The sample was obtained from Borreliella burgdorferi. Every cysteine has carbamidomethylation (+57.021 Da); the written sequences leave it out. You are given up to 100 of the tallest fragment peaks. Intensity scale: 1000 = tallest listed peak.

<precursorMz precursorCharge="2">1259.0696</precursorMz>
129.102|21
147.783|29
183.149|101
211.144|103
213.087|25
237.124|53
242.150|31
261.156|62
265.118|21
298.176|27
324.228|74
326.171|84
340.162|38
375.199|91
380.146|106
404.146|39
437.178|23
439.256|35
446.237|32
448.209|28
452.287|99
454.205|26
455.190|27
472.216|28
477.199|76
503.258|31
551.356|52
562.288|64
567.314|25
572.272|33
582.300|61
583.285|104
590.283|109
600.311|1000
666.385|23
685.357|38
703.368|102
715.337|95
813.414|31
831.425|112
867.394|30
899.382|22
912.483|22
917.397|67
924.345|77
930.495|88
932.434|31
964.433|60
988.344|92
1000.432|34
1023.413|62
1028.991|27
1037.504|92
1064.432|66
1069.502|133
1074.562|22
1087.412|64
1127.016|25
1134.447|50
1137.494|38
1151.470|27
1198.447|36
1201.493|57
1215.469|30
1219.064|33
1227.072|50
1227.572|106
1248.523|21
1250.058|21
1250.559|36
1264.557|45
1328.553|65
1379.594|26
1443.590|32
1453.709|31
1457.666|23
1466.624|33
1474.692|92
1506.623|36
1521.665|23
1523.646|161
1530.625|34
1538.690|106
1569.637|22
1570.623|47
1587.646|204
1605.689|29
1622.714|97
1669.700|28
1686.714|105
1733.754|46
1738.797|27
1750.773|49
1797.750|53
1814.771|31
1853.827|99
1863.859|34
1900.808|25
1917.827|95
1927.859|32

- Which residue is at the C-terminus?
  Lysine, K.

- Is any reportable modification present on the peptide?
  Yes, it carries oxidation on M14.

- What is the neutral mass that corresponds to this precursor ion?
  Multiplying (m/z − 1.00728) by 2 gives a neutral mass of 2516.125 Da.

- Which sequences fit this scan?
  TYDPILQVGSNQHM[Oxidation]SDDPGANNK (0.99)

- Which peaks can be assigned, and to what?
  600.311 y6+, 1587.646 y15+, 1523.646 y15-CH4SO+, 1069.502 y20++, 831.425 b7+, 590.283 b5+, 1227.572 precursor-CH4SO++ isotope, 380.146 b3+, 1686.714 y16+, 583.285 y6-NH3+, 211.144 int. PI, 703.368 b6+, 183.149 int. PI-CO, 452.287 int. PILQ, 1853.827 b17-CH4SO+, 1622.714 y16-CH4SO+, 1917.827 b17+, 715.337 y7+, 1037.504 y20-CH4SO++, 375.199 y3+, 930.495 b8+, 326.171 int. DPI, 477.199 b4+, 324.228 int. PIL, 917.397 y9+, 1064.432 y10+, 562.288 a5+, 261.156 y2+, 964.433 y18++, 1201.493 y11+, 237.124 a2+, 1797.750 y17-NH3+, 551.356 int. PILQV, 1227.072 precursor-CH4SO++, 1750.773 y17-CH4SO+, 1570.623 y15-NH3+, 1137.494 y11-CH4SO+, 685.357 b6-H2O+, 340.162 int. PGAN, 1250.559 precursor-NH3++, 439.256 int. DPIL, 1000.432 y10-CH4SO+, 1863.859 y18-CH4SO+, 1530.625 y14+, 1466.624 y14-CH4SO+, 572.272 b5-H2O+, 446.237 y4+, 1927.859 y18+, 1443.590 y13+, 242.150 int. LQ, 1814.771 y17+, 813.414 b7-H2O+, 932.434 y18-CH4SO++, 503.258 y5+, 1453.709 b13+, 1738.797 b16-CH4SO+, 454.205 int. PGANN, 1379.594 y13-CH4SO+, 1127.016 y21++, 1900.808 b17-NH3+, 213.087 int. DP, 912.483 b8-H2O+, 1569.637 y15-H2O+, 899.382 y9-H2O+, 129.102 y1-H2O+, 265.118 b2+, 1250.058 precursor-H2O++

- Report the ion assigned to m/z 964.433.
  You are looking at y18++ at m/z 964.433, which corresponds to the last 18 residues (LQVGSNQHMSDDPGANNK), charge 2+.